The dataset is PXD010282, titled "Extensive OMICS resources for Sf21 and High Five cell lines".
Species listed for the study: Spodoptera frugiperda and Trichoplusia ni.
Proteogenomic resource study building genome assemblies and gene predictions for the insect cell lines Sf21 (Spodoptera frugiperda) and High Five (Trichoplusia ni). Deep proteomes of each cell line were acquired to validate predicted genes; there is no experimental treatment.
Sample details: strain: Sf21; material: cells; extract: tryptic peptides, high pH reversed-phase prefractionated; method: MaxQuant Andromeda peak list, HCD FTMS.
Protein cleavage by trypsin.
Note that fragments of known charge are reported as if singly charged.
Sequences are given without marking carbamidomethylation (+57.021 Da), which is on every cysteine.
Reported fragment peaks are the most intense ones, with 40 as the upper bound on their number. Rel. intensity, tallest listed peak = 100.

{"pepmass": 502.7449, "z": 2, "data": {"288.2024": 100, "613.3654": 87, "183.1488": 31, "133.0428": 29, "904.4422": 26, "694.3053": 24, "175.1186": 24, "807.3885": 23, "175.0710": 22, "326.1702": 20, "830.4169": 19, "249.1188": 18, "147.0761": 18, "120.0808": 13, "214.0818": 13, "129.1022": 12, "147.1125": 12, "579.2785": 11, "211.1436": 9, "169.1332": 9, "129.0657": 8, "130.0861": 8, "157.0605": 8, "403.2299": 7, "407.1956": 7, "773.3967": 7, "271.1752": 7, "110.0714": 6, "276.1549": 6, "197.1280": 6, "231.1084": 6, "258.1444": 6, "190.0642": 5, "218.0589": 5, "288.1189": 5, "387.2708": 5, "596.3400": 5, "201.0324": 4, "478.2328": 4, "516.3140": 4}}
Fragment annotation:
| m/z | ion |
|---|---|
| 133.04 | C(cam) immonium |
| 147.08 | a2 |
| 157.06 | b2-H2O |
| 175.07 | b2 |
| 175.12 | y1 |
| 183.15 | int PI-CO |
| 190.06 | int GC-CO |
| 211.14 | int PI |
| 214.08 | b3-H2O |
| 218.06 | int GC |
| 271.18 | y2-NH3 |
| 288.20 | y2 |
| 326.17 | int PID |
| 403.23 | y3 |
| 407.20 | y7-NH3++ |
| 516.31 | y4 |
| 596.34 | y5-NH3 |
| 613.37 | y5 |
| 773.40 | y6 |
| 830.42 | y7 |
Interpretation: SSGCPIDIR (99%)
Modified residues: only the fixed ones
Precursor error: -0.4 ppm
Cleavages seen: 7 of 8
Observed mass: 1003.475 Da
Stretches of unproven order: none